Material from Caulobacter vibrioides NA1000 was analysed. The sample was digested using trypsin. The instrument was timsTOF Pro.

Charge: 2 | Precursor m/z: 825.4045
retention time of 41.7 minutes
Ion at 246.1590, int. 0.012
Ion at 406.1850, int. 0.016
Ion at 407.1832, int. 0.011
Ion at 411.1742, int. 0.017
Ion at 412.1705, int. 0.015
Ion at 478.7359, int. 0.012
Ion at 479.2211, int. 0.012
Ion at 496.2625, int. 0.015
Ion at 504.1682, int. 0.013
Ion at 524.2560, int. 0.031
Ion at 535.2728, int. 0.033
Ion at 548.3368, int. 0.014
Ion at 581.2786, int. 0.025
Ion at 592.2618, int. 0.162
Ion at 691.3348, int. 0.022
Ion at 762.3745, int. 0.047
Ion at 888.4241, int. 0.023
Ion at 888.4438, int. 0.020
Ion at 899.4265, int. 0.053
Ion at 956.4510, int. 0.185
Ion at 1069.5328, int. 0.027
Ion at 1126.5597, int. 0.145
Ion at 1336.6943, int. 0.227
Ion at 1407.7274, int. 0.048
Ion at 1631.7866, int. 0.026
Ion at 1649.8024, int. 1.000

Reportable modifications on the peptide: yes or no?
Yes, list cyclisation to pyroglutamate on the N-terminus and carbamidomethylation on C13.

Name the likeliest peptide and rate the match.
(-17.03)-QMAPLGLGHAVWC(+57.02)AR (almost certain)

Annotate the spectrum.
[(1649.8024, "precursor"), (1336.6943, "y12"), (956.4510, "y8"), (592.2618, "y4"), (1126.5597, "y10"), (899.4265, "y7"), (1407.7274, "y13"), (762.3745, "y6"), (535.2728, "y9^2"), (524.2560, "b5"), (1069.5328, "y9"), (581.2786, "b6"), (691.3348, "y5"), (888.4438, "b9"), (411.1742, "b4"), (406.1850, "y3"), (496.2625, "a5"), (478.7359, "y8^2"), (246.1590, "y2")]

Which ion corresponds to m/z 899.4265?
You are looking at y7 at m/z 899.4265, which corresponds to the last 7 residues (HAVWCAR), charge 1+.

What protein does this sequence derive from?
UTP--glucose-1-phosphate uridylyltransferase (CCNA_03752, A0A0H3CCD6), residues 112 to 126.

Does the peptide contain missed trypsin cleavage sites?
The peptide contains none.